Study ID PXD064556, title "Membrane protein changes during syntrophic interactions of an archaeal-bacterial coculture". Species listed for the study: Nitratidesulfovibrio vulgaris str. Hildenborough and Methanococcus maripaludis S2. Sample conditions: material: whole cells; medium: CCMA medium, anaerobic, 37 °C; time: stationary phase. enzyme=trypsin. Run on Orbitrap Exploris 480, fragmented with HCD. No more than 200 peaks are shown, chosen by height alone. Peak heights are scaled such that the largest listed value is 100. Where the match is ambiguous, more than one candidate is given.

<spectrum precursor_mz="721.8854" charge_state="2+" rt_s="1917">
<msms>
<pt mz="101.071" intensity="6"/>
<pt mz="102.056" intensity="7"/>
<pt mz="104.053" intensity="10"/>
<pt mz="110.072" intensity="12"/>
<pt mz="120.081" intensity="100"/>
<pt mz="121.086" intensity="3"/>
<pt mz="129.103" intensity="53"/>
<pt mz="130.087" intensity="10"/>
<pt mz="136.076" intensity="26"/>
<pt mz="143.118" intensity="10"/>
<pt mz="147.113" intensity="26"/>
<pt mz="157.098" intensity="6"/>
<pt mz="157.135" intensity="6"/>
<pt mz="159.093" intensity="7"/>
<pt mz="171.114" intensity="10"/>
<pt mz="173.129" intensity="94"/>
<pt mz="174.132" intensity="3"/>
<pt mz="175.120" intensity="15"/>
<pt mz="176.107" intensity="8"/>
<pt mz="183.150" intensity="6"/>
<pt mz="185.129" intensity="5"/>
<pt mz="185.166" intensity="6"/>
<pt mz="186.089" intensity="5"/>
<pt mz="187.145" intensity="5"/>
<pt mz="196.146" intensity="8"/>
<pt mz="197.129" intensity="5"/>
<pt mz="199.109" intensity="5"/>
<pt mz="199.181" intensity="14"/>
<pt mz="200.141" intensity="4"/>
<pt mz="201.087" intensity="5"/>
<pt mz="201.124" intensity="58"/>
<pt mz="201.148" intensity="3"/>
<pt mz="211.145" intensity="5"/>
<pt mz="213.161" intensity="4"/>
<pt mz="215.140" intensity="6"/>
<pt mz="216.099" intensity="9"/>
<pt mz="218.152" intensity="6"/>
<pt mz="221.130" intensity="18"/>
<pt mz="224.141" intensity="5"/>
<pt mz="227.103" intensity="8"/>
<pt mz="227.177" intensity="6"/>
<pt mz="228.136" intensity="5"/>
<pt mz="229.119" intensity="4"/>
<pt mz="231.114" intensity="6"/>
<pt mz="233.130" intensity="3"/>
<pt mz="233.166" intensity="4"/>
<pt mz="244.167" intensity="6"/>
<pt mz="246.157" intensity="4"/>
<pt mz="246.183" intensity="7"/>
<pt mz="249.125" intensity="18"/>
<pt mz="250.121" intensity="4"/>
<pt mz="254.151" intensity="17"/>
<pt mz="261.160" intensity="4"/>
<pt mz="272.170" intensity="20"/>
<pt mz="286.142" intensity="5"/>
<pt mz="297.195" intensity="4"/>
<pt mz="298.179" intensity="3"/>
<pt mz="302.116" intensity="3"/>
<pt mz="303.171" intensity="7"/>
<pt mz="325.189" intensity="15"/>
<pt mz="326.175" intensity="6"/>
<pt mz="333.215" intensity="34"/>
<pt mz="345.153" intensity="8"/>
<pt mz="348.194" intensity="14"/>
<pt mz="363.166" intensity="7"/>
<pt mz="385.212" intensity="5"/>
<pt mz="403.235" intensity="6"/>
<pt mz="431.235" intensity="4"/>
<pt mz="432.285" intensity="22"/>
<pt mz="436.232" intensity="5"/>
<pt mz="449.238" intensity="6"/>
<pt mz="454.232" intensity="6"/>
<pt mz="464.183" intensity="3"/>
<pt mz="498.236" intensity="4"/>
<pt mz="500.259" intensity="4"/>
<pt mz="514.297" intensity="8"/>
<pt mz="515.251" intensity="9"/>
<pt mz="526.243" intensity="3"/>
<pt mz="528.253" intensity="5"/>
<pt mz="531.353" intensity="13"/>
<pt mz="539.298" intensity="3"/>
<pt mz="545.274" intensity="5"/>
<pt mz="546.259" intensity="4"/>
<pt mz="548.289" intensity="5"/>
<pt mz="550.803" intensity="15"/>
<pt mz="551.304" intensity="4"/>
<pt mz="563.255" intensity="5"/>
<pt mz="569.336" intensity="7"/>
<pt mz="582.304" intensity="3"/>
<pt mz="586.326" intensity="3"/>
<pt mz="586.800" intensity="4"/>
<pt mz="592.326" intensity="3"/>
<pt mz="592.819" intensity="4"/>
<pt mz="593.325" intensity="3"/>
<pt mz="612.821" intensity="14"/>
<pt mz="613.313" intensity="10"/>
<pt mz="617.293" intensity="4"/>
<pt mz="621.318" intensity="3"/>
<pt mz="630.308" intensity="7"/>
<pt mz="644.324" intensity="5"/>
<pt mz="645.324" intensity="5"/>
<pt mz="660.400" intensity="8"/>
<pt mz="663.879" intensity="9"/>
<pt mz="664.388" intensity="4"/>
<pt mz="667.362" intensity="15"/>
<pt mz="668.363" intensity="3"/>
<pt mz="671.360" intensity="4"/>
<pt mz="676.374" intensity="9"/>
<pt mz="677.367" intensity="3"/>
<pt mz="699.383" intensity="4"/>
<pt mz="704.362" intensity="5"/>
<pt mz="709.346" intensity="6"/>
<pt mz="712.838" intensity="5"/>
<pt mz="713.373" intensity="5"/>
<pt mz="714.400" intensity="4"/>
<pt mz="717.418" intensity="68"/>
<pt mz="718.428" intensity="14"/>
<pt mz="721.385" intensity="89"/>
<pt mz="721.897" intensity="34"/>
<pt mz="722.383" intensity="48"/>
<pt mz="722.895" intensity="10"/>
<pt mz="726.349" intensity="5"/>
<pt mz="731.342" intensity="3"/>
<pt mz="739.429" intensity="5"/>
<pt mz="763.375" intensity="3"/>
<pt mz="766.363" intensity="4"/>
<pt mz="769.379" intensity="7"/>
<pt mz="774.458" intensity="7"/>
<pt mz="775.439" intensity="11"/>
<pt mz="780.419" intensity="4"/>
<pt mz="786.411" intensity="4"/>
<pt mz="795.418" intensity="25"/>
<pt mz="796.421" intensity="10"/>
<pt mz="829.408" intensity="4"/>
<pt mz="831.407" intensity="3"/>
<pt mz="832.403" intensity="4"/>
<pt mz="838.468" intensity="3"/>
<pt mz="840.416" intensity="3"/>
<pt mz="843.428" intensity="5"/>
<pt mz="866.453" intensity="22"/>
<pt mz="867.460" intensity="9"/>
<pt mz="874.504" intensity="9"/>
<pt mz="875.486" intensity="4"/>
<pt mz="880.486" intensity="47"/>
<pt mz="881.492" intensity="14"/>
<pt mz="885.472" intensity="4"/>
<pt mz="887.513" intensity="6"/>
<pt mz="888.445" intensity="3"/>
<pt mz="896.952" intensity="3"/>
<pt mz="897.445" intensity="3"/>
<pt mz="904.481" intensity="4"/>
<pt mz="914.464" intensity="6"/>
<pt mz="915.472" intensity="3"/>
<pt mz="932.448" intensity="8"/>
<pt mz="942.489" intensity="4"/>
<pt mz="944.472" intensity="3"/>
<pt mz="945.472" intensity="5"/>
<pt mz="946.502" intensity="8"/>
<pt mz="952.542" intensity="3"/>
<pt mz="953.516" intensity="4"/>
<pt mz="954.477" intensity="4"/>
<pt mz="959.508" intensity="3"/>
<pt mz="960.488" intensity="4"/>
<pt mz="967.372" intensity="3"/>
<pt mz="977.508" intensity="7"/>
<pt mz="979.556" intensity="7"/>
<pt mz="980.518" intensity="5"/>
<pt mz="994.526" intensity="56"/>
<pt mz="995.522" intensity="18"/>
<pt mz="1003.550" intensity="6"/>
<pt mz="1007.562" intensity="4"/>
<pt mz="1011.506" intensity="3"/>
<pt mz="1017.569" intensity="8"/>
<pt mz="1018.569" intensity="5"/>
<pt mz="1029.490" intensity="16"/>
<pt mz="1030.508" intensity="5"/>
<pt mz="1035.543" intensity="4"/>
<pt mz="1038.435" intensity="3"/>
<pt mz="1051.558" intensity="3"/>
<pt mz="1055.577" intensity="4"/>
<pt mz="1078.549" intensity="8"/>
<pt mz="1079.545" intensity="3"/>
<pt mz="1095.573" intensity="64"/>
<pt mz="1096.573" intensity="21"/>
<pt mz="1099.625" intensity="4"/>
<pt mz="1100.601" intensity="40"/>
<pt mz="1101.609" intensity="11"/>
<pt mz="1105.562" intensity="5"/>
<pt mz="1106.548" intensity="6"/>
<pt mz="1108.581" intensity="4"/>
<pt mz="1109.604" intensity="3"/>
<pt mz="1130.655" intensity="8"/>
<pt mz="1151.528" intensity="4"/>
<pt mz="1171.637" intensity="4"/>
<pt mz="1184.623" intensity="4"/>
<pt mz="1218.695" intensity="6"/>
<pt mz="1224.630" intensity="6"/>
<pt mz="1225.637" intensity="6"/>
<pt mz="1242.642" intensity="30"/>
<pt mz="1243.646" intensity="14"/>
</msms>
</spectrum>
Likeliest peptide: SLFTNYGEVVSVK
Confidence: near certain, 99%
Other candidates: none close
PTMs: none; Molecular formula: C66H103N15O21; Theoretical neutral mass: 1441.7453 Da; Precursor error: +7.6 ppm; Matched intensity: 48%; Backbone bonds with an ion: 11 of 12; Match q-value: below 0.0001; Source protein: RNA-binding protein (DVU_2215, Q729Y2); Species: Nitratidesulfovibrio vulgaris; Observed mass: 1441.756 Da
Fragment assignments: 102.056 immonium E, 120.081 immonium F, 121.086 immonium F M+1, 129.103 y1-H2O, 130.087 y1-NH3, 136.076 immonium Y, 147.113 y1, 173.129 a2, 174.132 a2 M+1, 201.124 b2, 216.099 internal TN, 221.130 internal FT-CO, 229.119 internal EV, 231.114 internal FT-H2O, 233.166 internal LF-CO, 246.183 y2, 249.125 internal FT, 261.160 internal LF, 286.142 internal GEV, 333.215 y3, 348.194 b3, 363.166 internal FTN, 385.212 internal GEVV, 431.235 b4-H2O, 432.285 y4, 449.238 b4, 464.183 internal NYGE, 531.353 y5, 545.274 b5-H2O, 546.259 b5-NH3, 548.289 y10 2+, 612.821 y11-H2O 2+, 613.313 y11-NH3 2+, 660.400 y6, 713.373 prec-NH3 2+, 717.418 y7, 718.428 y7 M+1, 726.349 b6, 880.486 y8, 881.492 y8 M+1, 977.508 y9-NH3, 994.526 y9, 995.522 y9 M+1, 1078.549 y10-NH3, 1079.545 y10-NH3 M+1, 1095.573 y10, 1096.573 y10 M+1, 1224.630 y11-H2O, 1225.637 y11-H2O M+1, 1242.642 y11, 1243.646 y11 M+1
Probably mixed in: GVDKKLEDGIEIAGAPTFFR [z=3] - 157.098 b2, 175.120 y1, 667.362 y5, 795.418 y7, 866.453 y8, 885.472 b8, 942.489 b9, 1055.577 b10, 1108.581 y10, 1184.623 b11